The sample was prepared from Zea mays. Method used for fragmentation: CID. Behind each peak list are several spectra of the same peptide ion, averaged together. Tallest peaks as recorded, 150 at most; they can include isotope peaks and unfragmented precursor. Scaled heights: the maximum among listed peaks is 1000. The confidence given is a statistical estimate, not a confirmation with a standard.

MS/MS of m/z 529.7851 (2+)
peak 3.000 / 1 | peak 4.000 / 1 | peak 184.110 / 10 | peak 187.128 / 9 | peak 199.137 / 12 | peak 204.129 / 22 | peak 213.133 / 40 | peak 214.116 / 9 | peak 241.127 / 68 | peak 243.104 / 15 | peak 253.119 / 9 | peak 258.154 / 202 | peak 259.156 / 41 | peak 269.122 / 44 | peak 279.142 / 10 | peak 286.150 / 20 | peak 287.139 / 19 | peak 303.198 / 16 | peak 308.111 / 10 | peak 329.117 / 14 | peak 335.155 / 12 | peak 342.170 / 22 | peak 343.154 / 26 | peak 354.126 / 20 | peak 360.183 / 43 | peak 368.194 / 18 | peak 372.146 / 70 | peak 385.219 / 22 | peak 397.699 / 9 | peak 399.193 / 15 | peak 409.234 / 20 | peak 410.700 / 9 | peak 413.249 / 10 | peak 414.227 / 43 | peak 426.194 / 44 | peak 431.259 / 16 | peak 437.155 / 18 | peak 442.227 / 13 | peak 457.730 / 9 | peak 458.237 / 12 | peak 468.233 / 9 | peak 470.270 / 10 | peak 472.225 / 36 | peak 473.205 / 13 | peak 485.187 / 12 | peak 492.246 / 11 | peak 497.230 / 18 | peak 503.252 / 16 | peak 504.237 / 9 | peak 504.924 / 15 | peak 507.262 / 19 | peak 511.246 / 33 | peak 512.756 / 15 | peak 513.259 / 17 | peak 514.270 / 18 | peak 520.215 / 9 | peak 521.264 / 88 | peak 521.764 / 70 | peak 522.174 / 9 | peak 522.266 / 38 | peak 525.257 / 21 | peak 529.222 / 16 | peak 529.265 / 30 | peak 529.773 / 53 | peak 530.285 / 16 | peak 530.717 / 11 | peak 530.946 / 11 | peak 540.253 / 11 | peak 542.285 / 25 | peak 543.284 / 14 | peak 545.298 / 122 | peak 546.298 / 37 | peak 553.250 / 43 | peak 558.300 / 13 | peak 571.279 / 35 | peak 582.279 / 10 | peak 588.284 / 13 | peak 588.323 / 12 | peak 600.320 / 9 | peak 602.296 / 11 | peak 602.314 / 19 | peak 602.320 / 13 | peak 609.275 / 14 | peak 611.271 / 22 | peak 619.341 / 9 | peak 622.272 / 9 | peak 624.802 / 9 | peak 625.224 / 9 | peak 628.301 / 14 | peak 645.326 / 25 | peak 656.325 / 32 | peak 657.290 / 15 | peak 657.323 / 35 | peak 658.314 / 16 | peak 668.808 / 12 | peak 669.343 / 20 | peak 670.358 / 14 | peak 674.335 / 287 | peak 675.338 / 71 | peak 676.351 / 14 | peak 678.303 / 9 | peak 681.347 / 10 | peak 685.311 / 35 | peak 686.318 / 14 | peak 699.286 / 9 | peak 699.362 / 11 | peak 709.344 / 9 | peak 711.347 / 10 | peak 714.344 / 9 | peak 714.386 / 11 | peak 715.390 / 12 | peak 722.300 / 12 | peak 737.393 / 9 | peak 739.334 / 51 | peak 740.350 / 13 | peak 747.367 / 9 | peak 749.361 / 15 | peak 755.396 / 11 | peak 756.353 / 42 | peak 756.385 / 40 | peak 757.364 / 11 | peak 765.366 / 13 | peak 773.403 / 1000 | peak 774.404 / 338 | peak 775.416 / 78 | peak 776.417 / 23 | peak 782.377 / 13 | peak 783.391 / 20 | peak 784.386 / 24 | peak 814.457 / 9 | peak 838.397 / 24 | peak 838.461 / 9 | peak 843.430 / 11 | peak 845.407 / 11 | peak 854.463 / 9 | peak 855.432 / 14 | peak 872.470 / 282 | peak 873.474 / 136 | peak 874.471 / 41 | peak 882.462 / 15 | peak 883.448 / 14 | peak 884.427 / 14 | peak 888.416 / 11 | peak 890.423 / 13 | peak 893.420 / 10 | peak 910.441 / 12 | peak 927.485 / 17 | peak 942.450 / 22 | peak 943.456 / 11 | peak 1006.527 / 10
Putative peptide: WVVENQVGK 99%
Modifications: none; Elemental formula: C48H75N13O14; Calculated mass: 1057.5556 Da; Intensity explained: 69%; Bond coverage: 7 of 8
Ions assigned: 199.14 internal-VV | 204.13 y2 | 243.10 internal-NQ | 258.15 a2 | 259.16 a2 isotope | 286.15 b2 | 303.20 y3 | 342.17 internal-NQV | 343.15 internal-VEN | 372.15 internal-ENQ | 385.22 b3 | 399.19 internal-NQVG | 413.25 y4-H2O | 414.23 y4-NH3 | 431.26 y4 | 442.23 internal-VVEN | 514.27 b4 | 521.26 precursor-NH3++ | 521.76 precursor-NH3++ isotope | 522.27 precursor-NH3++ 2nd isotope | 529.77 precursor++ | 545.30 y5 | 546.30 y5 isotope | 611.27 b5-NH3 | 628.30 b5 | 656.33 y6-H2O | 657.32 y6-NH3 | 674.34 y6 | 675.34 y6 isotope | 676.35 y6 2nd isotope | 739.33 b6-NH3 | 740.35 b6-NH3 isotope | 755.40 y7-H2O | 756.35 b6 | 756.39 y7-NH3 | 757.36 b6 isotope | 773.40 y7 | 774.40 y7 isotope | 775.42 y7 2nd isotope | 776.42 y7 3rd isotope | 838.40 b7-NH3 | 854.46 y8-H2O | 855.43 b7 | 872.47 y8 | 873.47 y8 isotope | 874.47 y8 2nd isotope